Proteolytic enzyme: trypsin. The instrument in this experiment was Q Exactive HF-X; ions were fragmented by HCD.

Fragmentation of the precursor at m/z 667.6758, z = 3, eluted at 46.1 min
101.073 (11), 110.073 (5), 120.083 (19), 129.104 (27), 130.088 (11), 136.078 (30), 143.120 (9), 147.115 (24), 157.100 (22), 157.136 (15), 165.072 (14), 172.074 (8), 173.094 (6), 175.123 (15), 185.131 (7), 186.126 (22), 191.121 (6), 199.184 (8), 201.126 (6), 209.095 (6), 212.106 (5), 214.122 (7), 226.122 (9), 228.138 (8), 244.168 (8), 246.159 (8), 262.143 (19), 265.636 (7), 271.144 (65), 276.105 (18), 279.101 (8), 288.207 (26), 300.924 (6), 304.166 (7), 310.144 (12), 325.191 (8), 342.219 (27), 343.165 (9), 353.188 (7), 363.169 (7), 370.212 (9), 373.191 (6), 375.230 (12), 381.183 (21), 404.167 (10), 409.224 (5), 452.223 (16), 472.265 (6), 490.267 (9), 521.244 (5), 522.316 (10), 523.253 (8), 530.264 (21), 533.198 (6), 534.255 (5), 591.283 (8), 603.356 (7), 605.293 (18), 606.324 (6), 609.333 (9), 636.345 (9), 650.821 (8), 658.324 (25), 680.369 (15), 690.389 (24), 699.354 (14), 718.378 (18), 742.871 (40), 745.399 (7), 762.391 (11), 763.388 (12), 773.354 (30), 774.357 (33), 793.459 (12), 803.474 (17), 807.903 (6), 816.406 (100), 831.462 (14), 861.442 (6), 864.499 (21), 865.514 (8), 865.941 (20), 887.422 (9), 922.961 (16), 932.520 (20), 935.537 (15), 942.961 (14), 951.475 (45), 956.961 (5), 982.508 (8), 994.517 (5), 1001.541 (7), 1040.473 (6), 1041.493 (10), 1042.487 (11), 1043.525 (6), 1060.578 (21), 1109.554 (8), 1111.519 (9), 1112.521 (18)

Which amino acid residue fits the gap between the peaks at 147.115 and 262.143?
The gap equals 115.028 and corresponds to aspartate (D), which has a residue mass of 115.027.

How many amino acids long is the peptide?
Number of residues: 17.

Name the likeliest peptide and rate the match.
VGNVFSADRFYNQQLDK
Assignment confidence: 0.99

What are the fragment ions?
| m/z | ion |
|---|---|
| 101.073 | imm Q |
| 120.083 | imm F |
| 129.104 | a2 |
| 130.088 | y1-NH3 |
| 136.078 | imm Y |
| 147.115 | y1 |
| 157.100 | b2 |
| 262.143 | y2 |
| 271.144 | b3 |
| 342.219 | a4 |
| 353.188 | b4-NH3 |
| 370.212 | b4 |
| 375.230 | y3 |
| 606.324 | y9++ |
| 658.324 | b7-NH3 |
| 699.354 | y11++ |
| 742.871 | y12++ |
| 745.399 | y6 |
| 773.354 | b8-NH3 |
| 816.406 | y13++ |
| 861.442 | b15-H2O++ |
| 865.941 | y14++ |
| 922.961 | y15++ |
| 942.961 | y16-NH3++ |
| 951.475 | y16++ |

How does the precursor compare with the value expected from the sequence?
The calculated value is m/z 667.6657, and the resulting error is +15.2 ppm.

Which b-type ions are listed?
b2, b3 and b4.